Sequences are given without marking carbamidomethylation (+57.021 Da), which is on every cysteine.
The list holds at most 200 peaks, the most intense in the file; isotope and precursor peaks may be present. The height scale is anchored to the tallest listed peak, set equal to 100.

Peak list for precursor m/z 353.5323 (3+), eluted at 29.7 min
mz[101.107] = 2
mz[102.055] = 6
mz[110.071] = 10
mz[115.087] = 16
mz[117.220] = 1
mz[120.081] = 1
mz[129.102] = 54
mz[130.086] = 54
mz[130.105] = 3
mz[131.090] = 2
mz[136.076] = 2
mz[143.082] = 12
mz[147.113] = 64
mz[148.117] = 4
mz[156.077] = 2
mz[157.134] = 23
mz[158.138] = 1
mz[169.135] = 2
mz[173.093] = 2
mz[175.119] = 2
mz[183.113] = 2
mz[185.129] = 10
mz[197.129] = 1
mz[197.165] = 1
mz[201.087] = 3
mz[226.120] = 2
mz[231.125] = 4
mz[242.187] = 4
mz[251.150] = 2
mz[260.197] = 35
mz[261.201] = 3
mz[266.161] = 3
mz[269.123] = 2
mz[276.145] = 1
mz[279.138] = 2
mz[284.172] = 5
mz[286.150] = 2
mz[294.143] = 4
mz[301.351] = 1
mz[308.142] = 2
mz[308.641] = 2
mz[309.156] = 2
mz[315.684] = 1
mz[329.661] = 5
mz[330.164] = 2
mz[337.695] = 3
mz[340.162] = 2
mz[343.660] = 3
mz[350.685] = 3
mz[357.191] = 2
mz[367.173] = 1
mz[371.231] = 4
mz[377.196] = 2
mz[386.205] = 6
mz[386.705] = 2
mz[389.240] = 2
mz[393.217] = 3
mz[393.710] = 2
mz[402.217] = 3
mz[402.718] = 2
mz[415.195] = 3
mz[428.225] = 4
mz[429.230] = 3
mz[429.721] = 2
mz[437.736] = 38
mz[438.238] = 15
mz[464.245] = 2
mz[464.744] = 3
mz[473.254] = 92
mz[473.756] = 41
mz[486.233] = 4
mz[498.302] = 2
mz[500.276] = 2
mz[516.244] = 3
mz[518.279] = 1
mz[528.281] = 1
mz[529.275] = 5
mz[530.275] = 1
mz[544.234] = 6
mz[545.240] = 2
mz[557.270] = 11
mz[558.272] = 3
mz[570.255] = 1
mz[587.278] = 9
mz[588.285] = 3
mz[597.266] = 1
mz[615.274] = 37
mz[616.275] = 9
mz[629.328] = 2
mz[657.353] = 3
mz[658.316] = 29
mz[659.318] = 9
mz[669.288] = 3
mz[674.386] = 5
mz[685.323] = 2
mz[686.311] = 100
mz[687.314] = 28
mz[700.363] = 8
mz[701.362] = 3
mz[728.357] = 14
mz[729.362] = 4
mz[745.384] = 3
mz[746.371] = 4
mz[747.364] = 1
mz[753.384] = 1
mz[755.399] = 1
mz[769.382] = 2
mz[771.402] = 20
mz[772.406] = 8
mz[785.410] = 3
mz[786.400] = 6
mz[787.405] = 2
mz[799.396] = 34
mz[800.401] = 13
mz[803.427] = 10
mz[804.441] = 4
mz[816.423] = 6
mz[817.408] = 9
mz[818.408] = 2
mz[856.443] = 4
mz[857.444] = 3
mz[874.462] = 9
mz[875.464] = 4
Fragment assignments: [(147.113, "y1"), (260.197, "y2"), (389.240, "y3"), (518.279, "y4"), (674.386, "y5"), (337.695, "y5^2+"), (803.427, "y6"), (402.217, "y6^2+"), (874.462, "y7"), (437.736, "y7^2+"), (473.254, "y8^2+"), (185.129, "b2"), (799.396, "b7"), (129.102, "y1-H2O"), (130.086, "y1-NH3"), (242.187, "y2-H2O"), (371.231, "y3-H2O"), (500.276, "y4-H2O"), (657.353, "y5-NH3"), (785.410, "y6-H2O"), (786.400, "y6-NH3"), (464.245, "y8-H2O^2+"), (464.744, "y8-NH3^2+"), (157.134, "a2"), (771.402, "a7"), (115.087, "internal AA-CO"), (143.082, "internal AA"), (173.093, "internal AE-CO"), (201.087, "internal AE"), (286.150, "internal ER"), (357.191, "internal AER"), (415.195, "internal ERE"), (428.225, "internal AAER"), (486.233, "internal AERE"), (528.281, "internal REEL"), (544.234, "internal EREE"), (101.107, "imm(K)"), (102.055, "imm(E)"), (130.105, "y1-H2O iso1"), (131.090, "y1-NH3 iso1"), (148.117, "y1 iso1"), (158.138, "a2 iso1"), (261.201, "y2 iso1"), (402.718, "y6^2+ iso1"), (438.238, "y7^2+ iso1"), (473.756, "y8^2+ iso1"), (545.240, "internal EREE iso1"), (772.406, "a7 iso1"), (787.405, "y6-NH3 iso1"), (800.401, "b7 iso1"), (875.464, "y7 iso1")]
Peptide: IAAEREELK, uncertain or IAAEREEIK, uncertain
Precursor neutral mass: 1057.575 Da

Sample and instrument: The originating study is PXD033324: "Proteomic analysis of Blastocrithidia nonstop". Recorded for this sample: organism: Blastocrithidia nonstop; strain: p57; material: cells; extract: tryptic peptides (FASP). Enzyme used for proteolysis: trypsin. The fragmentation method was HCD, and the measurements were made on LTQ Orbitrap Elite.